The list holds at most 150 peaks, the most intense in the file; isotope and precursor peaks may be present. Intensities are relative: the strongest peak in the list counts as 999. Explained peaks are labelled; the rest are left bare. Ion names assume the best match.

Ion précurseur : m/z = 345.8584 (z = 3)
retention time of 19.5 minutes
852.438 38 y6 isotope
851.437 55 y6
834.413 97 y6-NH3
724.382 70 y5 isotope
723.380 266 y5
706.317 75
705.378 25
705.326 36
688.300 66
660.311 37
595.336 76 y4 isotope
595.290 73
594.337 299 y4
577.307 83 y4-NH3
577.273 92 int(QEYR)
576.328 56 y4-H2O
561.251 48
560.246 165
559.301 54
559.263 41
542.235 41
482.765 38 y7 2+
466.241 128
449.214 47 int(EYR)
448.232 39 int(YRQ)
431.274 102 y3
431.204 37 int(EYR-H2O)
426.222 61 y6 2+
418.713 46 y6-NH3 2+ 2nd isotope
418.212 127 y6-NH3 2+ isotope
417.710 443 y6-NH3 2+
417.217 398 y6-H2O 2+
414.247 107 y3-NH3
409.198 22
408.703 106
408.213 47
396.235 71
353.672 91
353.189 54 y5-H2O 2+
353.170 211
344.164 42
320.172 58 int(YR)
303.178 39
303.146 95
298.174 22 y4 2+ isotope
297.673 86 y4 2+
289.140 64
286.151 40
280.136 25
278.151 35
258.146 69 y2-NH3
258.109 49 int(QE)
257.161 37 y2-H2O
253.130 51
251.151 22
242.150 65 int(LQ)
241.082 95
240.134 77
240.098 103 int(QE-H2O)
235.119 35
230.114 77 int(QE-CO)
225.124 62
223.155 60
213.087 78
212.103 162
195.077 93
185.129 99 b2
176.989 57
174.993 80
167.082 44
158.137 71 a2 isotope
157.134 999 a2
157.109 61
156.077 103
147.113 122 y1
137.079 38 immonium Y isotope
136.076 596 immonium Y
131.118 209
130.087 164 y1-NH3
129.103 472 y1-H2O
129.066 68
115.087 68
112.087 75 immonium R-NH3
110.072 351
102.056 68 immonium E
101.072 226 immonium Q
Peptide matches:
* ALQEYRQK 99%
PTMs: none | Molecular formula: C45H74N14O14 | Monoisotopic mass: 1034.5509 Da | Error: +2.4 ppm | Matched intensity: 64% | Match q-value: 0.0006 | From protein: Clusterin (CLU, Q29482) | Organism: Equus caballus

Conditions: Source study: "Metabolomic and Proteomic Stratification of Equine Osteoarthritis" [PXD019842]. This sample is of Equus caballus origin. Conditions of this sample: material: synovial fluid; extract: ProteoMiner depleted. The digest was prepared with trypsin. Which instrument? Q Exactive.